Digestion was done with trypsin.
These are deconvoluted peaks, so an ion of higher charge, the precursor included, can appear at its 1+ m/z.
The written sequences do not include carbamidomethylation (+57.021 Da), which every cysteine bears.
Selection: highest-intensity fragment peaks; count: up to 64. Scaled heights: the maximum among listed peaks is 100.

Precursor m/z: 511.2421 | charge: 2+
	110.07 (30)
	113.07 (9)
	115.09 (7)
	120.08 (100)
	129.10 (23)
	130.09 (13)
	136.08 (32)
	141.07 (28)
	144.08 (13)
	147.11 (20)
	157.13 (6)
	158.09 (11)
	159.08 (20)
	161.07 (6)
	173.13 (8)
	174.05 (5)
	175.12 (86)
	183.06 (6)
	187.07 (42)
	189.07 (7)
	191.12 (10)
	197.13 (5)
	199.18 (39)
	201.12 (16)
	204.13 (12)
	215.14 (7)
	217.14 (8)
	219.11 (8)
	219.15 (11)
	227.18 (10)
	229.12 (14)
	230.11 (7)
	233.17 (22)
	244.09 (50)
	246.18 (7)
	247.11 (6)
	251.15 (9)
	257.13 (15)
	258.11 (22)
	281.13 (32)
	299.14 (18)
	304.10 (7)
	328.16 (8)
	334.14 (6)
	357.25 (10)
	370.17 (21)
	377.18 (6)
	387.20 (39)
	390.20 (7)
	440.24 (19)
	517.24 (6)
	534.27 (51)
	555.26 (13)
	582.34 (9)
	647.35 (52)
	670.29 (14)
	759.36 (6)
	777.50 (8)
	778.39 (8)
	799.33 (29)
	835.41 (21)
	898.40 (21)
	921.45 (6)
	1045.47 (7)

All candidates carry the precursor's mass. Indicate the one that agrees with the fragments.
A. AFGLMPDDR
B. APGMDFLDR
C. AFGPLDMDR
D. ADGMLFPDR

Answer: D
Compare the matched b and y ions: 2 for A, 1 for B, 2 for C and 8 for D.

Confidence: 99%
Marked peaks:
F immonium: 120.08
y1-NH3: 158.09
a2: 159.08
int(GM-CO): 161.07
y1: 175.12
b2: 187.07
int(GM): 189.07
b3: 244.09
int(DGM): 304.10
y3-NH3: 370.17
y3: 387.20
y4-NH3: 517.24
y4: 534.27
y5: 647.35
y6: 778.39
y7: 835.41